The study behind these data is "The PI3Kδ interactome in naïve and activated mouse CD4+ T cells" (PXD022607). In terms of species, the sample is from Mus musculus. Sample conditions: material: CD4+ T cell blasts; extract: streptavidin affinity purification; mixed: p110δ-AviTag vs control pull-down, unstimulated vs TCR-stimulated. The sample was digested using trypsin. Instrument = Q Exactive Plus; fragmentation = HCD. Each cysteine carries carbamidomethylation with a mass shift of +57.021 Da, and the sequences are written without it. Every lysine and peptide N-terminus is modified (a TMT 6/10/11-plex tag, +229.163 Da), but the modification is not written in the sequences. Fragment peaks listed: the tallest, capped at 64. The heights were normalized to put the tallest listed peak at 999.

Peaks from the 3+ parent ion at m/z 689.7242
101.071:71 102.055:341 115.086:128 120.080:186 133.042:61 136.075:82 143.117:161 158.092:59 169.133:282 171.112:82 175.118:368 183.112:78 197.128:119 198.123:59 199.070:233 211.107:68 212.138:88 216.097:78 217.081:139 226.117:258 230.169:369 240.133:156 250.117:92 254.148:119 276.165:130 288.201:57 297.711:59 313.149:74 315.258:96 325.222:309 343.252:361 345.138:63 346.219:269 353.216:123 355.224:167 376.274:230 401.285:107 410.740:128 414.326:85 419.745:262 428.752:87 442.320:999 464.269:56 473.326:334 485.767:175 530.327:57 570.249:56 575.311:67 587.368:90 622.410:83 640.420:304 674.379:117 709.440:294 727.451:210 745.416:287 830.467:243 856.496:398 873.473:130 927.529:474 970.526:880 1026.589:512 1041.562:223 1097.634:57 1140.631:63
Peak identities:
mz,ion
101.07,imm(Q)
102.06,imm(E)
143.12,int(AV-CO)
158.09,y1-NH3
169.13,int(VP-CO)
171.11,int(AV)
175.12,y1
197.13,int(VP)
198.12,int(PQ-CO)
199.07,int(SE-H2O)
216.10,int(QS)
217.08,int(SE)
226.12,int(PQ)
230.17,cleaved tag
288.20,y2
313.15,int(PQS)
315.26,a1
343.25,b1
345.14,int(SQE)
401.29,y3
414.33,a2
442.32,b2
485.77,y8^2+
530.33,y4
570.25,int(PQSQE)
622.41,b4-H2O
640.42,b4
709.44,b5-H2O
727.45,b5
745.42,y6
856.50,b6
873.47,y7
927.53,b7
970.53,y8
1026.59,b8
1041.56,y9
1097.63,b9
1140.63,y10
Putative IDs:
  LVPTSEAVAPQSQELLR [high]
Chemical formula: C88[13C]4H156N23[15N]O29
Calculated monoisotopic mass: 2066.1575 Da
Explained intensity: 70%
Cleavages seen: 14 of 16
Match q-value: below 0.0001
Organism: Mus musculus
Residues whose order the peaks leave open: P3-T4, S12-Q13